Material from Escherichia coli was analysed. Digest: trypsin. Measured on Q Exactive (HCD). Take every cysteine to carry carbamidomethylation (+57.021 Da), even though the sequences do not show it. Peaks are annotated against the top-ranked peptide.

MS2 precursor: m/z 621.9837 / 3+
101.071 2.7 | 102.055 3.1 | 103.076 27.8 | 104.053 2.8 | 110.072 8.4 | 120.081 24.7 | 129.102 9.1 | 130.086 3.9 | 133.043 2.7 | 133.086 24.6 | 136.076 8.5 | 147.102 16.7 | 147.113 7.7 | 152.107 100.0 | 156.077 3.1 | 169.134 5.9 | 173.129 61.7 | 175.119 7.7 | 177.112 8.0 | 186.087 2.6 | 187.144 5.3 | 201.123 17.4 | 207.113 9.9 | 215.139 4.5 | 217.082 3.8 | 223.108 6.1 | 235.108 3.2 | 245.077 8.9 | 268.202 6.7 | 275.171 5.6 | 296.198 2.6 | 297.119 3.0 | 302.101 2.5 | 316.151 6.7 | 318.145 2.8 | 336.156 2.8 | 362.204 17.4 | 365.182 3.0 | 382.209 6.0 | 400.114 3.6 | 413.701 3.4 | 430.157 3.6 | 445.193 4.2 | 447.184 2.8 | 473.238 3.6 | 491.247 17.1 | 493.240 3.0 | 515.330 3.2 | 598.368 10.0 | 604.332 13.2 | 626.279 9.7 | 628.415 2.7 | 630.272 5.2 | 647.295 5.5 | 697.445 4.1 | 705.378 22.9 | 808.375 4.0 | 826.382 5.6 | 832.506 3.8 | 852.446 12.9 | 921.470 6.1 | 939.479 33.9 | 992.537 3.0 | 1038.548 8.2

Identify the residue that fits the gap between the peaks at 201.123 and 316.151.
A difference of 115.028 is observed; it matches aspartate (D), residue mass 115.027.

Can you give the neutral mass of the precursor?
The neutral mass is 1862.929 Da, from (m/z − 1.00728) × 3.

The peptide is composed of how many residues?
A total of 17 residues.

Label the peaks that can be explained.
{"147.11": "y1 +K", "275.17": "y3 +GA", "362.20": "y4 +S", "491.25": "y5 +E", "604.33": "y6 +I", "705.38": "y7 +T", "852.45": "y8 +F", "939.48": "y9 +S", "1038.55": "y10 +V", "201.12": "b2 +SL", "316.15": "b3 +D", "445.19": "b4 +E", "630.27": "b6 +GQ", "413.70": "b7^2 +K(+68.03)", "129.10": "y1-H2O", "130.09": "y1-NH3", "473.24": "y5-H2O", "921.47": "y9-H2O", "173.13": "a2", "186.09": "internal GQ", "187.14": "internal TI-CO", "207.11": "internal SF-CO", "215.14": "internal TI", "217.08": "internal ES", "235.11": "internal SF", "245.08": "internal DE", "268.20": "internal K(+68.03)V-CO", "296.20": "internal K(+68.03)V", "318.15": "internal SFT-H2O", "336.16": "internal SFT", "382.21": "internal GQK(+68.03)", "430.16": "internal DEGQ", "101.07": "imm. Q", "102.06": "imm. E", "120.08": "imm. F"}

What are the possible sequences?
1. SLDEGQK(+68.03)VSFTIESGAK (99%)

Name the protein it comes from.
Cold shock protein CspA (cspA, P0A9Y1), residues 44 to 60.